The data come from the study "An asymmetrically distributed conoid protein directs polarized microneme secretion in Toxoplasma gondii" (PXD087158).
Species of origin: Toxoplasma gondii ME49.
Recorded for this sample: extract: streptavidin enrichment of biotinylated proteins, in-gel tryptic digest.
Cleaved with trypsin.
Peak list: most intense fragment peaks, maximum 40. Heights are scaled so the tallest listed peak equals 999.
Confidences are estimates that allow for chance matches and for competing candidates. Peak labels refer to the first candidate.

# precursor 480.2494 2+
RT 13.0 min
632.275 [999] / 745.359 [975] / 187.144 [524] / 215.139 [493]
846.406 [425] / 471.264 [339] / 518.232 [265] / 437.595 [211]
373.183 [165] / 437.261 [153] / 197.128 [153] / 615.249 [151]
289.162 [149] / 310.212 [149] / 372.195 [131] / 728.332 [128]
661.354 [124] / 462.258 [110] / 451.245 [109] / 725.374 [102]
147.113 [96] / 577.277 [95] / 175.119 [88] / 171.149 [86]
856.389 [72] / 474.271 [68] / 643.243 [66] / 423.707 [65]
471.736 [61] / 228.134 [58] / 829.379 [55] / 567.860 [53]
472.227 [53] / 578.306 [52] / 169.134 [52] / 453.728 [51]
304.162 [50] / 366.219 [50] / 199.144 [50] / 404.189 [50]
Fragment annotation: y1 at 175.12; y2 at 289.16; y3 at 404.19; y4 at 518.23; y5 at 632.28; y6 at 745.36; y6++ at 373.18; y7 at 846.41; y7++ at 423.71; b2 at 215.14; y5-NH3 at 615.25; y6-NH3 at 728.33; y7-NH3 at 829.38; b2-H2O at 197.13; b3-H2O at 310.21; a2 at 187.14; parent-NH3++ at 471.74; int(IN) at 228.13
Suggested sequence: LTINNDNR
ID confidence: very high
Runners-up: none
Mods: none
Molecular formula: C38H66N14O15
Intensity explained: 69%
From protein: Zinc finger (CCCH type) motif-containing protein (TGME49_226560, A0A125YK67)
Residues: 93-100
Species: Toxoplasma gondii
Measured neutral mass: 958.484 Da
Order not shown by the fragments: none